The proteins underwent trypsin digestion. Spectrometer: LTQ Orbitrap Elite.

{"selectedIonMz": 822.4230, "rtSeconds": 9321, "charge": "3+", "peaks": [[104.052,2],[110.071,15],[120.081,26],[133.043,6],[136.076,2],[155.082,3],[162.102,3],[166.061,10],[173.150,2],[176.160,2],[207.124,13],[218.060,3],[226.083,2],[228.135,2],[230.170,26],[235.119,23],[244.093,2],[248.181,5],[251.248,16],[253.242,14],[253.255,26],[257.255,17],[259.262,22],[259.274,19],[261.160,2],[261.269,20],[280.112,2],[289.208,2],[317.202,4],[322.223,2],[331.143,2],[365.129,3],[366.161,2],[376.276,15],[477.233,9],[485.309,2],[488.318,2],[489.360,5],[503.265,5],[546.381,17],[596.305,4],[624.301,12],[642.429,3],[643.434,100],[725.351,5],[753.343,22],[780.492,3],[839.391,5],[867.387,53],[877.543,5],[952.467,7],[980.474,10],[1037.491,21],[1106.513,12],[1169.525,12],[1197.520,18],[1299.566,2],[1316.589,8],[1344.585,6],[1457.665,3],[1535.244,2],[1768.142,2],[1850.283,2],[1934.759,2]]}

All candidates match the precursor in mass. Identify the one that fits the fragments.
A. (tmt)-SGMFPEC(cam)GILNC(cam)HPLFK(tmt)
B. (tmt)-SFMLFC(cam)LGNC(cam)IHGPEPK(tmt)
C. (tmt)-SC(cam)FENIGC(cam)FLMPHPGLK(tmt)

(tmt)-SC(cam)FENIGC(cam)FLMPHPGLK(tmt), choice C.

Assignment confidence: confident
Fragment annotation: y1 376.276, y2 489.360, y3 546.381, y4 643.434, y4++ 322.223, y5 780.492, y6 877.543, b1 317.202, b2 477.233, b3 624.301, b4 753.343, b5 867.387, b6 980.474, b7 1037.491, b8 1197.520, b9 1344.585, b10 1457.665, a1 289.208, a3 596.305, a4 725.351, a5 839.391, a8 1169.525, a9 1316.589, int. PG 155.082, int. PH-CO 207.124, int. GC(cam) 218.060, int. EN-H2O 226.083, int. NI 228.135, int. PH 235.119, int. EN 244.093, int. FL 261.160, int. IGC(cam) 331.143, int. GC(cam)F 365.129, int. MPH 366.161, imm M 104.052, imm H 110.071, imm F 120.081, imm C(cam) 133.043, whole tag 230.170